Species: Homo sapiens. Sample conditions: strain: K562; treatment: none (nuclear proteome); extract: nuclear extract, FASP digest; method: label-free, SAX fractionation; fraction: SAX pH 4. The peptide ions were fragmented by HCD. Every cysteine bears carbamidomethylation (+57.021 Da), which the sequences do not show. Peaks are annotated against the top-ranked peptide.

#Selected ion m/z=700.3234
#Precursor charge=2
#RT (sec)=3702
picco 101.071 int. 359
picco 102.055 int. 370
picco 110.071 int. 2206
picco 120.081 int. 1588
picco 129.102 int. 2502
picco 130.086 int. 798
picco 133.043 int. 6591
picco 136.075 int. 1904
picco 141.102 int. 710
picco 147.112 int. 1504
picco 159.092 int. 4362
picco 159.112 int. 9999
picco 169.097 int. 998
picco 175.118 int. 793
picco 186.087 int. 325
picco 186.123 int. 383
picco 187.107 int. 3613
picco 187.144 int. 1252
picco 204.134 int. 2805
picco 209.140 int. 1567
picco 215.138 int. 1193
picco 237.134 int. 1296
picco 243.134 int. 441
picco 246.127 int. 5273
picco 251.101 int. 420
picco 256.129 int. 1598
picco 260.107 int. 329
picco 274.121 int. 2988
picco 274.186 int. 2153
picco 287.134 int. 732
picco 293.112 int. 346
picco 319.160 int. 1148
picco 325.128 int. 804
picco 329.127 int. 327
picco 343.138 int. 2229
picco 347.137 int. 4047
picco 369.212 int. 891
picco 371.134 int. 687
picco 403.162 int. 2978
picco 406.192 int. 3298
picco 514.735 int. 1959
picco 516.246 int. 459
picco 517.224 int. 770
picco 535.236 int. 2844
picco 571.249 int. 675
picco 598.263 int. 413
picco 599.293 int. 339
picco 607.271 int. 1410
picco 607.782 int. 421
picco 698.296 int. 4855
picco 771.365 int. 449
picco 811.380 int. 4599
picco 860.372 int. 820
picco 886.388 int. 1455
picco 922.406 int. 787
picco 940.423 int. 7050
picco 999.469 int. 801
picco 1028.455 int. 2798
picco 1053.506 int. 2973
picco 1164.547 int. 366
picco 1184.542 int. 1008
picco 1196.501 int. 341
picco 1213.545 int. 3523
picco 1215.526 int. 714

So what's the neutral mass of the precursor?
1398.632 Da, i.e. (m/z − 1.00728) × 2.

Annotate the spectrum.
159.112 [a2]; 940.423 [y8]; 133.043 [Imm-C(cam)]; 246.127 [CL-CO internal]; 698.296 [y6]; 811.380 [y7]; 347.137 [b3]; 187.107 [b2]; 1213.545 [y10]; 406.192 [y4]; 274.121 [CL internal]; 403.162 [CLE internal]; 1053.506 [y9]; 535.236 [y5]; 204.134 [y2]; 129.102 [y1-H2O]; 136.075 [Imm-Y]; 147.112 [y1]; 607.271 [y10++]; 215.138 [LE-CO internal]; 319.160 [y3]; 169.097 [b2-H2O]; 130.086 [y1-NH3]; 922.406 [y8-H2O]; 517.224 [y5-H2O]; 571.249 [b5-H2O]; 516.246 [CLEL internal]; 243.134 [LE internal]; 598.263 [y10-H2O++]; 186.123 [y2-H2O]; 102.055 [Imm-E]; 293.112 [YE internal]; 1196.501 [b10]; 260.107 [VC internal]; 329.127 [b3-H2O]

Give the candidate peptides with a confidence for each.
- SVCLELYESDGK - 99%

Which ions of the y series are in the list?
y1, y2, y3, y4, y5, y6, y7, y8, y9 and y10.

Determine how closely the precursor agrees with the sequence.
A theoretical m/z of 700.3241 puts the error at -1.0 ppm.

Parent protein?
Heat shock 70 kDa protein 14 (HSPA14, Q0VDF9), residues 438 to 449.